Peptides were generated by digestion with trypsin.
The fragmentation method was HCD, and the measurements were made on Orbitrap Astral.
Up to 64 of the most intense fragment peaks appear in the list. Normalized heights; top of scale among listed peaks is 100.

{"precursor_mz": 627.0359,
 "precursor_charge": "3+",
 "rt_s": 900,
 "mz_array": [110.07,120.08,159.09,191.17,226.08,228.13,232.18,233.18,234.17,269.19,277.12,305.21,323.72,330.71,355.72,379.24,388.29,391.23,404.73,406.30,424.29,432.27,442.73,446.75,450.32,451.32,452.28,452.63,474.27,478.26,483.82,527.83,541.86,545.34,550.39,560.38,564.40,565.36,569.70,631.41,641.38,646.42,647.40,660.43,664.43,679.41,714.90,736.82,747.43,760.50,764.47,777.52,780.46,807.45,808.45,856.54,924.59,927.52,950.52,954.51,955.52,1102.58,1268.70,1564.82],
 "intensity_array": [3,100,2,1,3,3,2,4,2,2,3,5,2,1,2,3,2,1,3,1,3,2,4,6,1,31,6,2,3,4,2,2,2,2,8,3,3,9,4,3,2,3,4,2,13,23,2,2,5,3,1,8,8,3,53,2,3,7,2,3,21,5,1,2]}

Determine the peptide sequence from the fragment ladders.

The precursor at m/z 627.0359 with charge 3+ has a neutral mass of 1878.086 Da.

y ladder (C-terminus first), start = water + proton (19.018):
y1 451.32: +432.30 = K(+304.21)
y2 550.39: +99.07 = V
y3 664.43: +114.04 = N
y4 777.52: +113.09 = L/I
y5 924.59: +147.07 = F
How far from the last y ion to MH+? 954.50 = an unresolved gap

b series from the N-terminal end, starting value H+ (1.007):
b1 452.28: +451.27 = F with the terminal +304.21
b2 565.36: +113.08 = L/I
b3 679.41: +114.05 = N
b4 808.45: +129.04 = E
b5 955.52: +147.07 = F
b6 1102.58: +147.06 = F

The spectrum matches [TMTpro]-FLNEFFLNVK[TMTpro], whose calculated mass is 1878.090 Da. The masses do not tell L from I, so that choice is not read from the ladders.

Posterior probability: 99%
Peak identities: 120.08 imm(F) | 808.45 b_4 | 451.32 y_1 | 679.41 b_3 | 955.52 b_5 | 664.43 y_3 | 565.36 b_2 | 777.52 y_4 | 780.46 a_4 | 550.39 y_2 | 927.52 a_5 | 452.28 b_1 | 305.21 tag ion | 1102.58 b_6 | 647.40 y_3-17 | 646.42 y_3-18 | 924.59 y_5 | 424.29 a_1 | 228.13 internal LN | 277.12 internal EF | 760.50 y_4-17 | 474.27 internal FLNV